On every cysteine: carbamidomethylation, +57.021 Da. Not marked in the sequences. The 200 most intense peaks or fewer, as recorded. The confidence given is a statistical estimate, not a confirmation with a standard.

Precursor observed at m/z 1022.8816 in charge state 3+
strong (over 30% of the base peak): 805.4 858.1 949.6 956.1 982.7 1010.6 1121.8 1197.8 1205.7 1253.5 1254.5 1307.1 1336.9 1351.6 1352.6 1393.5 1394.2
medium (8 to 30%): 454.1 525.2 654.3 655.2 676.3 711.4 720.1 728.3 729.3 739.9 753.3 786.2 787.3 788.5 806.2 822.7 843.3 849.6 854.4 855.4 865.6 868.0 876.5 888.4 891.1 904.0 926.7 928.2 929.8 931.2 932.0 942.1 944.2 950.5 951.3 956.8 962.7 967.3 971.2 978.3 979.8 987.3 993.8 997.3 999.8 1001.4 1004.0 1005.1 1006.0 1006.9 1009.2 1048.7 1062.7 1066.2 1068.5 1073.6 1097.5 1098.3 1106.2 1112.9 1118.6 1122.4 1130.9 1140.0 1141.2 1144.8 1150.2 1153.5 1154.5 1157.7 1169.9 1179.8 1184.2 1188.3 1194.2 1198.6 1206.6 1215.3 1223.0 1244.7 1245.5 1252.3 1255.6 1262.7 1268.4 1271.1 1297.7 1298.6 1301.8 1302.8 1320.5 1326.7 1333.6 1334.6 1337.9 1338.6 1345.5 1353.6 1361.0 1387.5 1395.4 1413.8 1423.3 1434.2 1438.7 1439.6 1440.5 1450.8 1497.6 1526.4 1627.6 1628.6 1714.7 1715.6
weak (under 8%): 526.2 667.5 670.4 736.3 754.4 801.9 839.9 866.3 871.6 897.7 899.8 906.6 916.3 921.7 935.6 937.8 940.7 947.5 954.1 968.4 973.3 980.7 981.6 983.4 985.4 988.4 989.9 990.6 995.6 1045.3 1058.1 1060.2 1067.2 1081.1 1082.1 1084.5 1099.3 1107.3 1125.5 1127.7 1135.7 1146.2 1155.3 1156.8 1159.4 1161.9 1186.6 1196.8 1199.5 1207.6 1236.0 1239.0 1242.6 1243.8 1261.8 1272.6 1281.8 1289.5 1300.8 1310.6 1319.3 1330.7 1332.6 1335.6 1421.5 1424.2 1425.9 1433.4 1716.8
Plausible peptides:
  YTLPPGVDPTLVSSSLSPEGTLTVEAPLPK picked at isotope +1 - highly likely
PTMs: none | Elemental formula: C139H225N31O46 | Calculated mass: 3064.6220 Da | Share of listed intensity explained: 21% | Bond coverage: 14 of 29 | Precursor neutral mass: 3065.623 Da (M+1 peak)
Fragment assignments:
454.1 y4+
525.2 y5+
654.3 y6+
753.3 y7+
854.4 y8+
1068.5 y10+
1125.5 y11+
1254.5 y12+
1351.6 y13+
1438.7 y14+
728.3 b7+
843.3 b8+
1154.5 b11+
1253.5 b12+
1714.7 b17+
858.1 b17++
1271.1 b25++
1307.1 b26++
736.3 y7-NH3+
1333.6 y13-H2O+
805.4 b16-H2O++
526.2 y5+ isotope
655.2 y6+ isotope
754.4 y7+ isotope
855.4 y8+ isotope
1155.3 b11+ isotope
1255.6 y12+ isotope
1352.6 y13+ isotope
1439.6 y14+ isotope
1715.6 b17+ isotope

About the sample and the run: Digested with trypsin. Which fragmentation method? CID. The fragment scans are low resolution (about ±0.5 m/z).